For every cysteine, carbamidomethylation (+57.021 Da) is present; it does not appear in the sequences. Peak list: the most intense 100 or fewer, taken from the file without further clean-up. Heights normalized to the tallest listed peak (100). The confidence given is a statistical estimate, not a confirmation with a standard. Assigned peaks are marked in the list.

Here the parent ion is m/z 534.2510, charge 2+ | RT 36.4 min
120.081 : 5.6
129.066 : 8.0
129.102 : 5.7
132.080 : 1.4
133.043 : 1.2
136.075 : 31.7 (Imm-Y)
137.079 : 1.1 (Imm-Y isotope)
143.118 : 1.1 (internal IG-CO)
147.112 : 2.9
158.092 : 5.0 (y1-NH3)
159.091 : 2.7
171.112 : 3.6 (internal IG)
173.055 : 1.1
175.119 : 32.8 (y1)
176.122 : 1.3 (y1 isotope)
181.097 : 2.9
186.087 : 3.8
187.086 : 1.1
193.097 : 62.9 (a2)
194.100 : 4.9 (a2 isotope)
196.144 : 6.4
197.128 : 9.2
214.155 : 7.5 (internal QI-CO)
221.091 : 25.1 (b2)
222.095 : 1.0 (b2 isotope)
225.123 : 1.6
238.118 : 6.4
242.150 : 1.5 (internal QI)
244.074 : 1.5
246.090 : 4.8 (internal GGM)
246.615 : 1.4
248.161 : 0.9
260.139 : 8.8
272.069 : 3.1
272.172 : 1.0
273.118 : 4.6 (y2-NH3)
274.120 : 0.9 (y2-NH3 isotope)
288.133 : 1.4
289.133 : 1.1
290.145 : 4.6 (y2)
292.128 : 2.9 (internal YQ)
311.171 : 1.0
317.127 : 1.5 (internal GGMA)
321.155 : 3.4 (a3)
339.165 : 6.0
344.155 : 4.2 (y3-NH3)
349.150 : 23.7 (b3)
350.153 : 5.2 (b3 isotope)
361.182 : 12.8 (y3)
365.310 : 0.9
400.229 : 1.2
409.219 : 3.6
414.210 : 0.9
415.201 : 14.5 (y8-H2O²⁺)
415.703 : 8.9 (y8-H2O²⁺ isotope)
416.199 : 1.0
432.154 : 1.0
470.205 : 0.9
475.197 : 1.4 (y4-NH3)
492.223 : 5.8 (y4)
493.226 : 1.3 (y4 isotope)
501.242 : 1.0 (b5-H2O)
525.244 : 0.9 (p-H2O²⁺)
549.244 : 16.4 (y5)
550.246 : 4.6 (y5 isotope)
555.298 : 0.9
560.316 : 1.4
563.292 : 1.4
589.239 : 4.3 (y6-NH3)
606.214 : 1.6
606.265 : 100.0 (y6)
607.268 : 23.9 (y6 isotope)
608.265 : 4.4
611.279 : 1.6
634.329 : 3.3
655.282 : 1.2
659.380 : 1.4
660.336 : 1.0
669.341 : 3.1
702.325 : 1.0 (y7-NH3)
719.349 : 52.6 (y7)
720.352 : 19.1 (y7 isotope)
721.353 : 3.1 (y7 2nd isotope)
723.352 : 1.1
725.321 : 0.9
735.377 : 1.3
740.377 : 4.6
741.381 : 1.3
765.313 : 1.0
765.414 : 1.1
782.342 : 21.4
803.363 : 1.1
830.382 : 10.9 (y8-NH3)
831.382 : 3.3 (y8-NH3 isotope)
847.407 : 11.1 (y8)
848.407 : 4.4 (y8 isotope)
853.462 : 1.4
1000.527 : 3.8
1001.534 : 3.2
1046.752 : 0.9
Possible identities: {"GYQIGGMADR": "99%"}
Modified residues: none
Molecular formula: C44H70N14O15S
Calculated mass: 1066.4866 Da
Error: +0.8 ppm
Explained intensity: 77%
Backbone bonds with an ion: 8 of 9
Protein's organism: Saccharomyces cerevisiae
Cleavage: one end was not made by the enzyme
Stretches of unproven order: G1-Y2

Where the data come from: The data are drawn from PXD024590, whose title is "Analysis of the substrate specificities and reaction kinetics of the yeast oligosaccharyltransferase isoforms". Sample organism: Saccharomyces cerevisiae. Experimental condition: strain: BY4742 derivative; material: purified oligosaccharyltransferase complex; genotype: OST3 complex only (ost6 deletion, OST3 overexpression, OST4-1D4 tag); extract: tryptic peptides, EndoH deglycosylated. Digestion of the proteins employed trypsin. MS2 spectra: HCD, acquired on Q Exactive.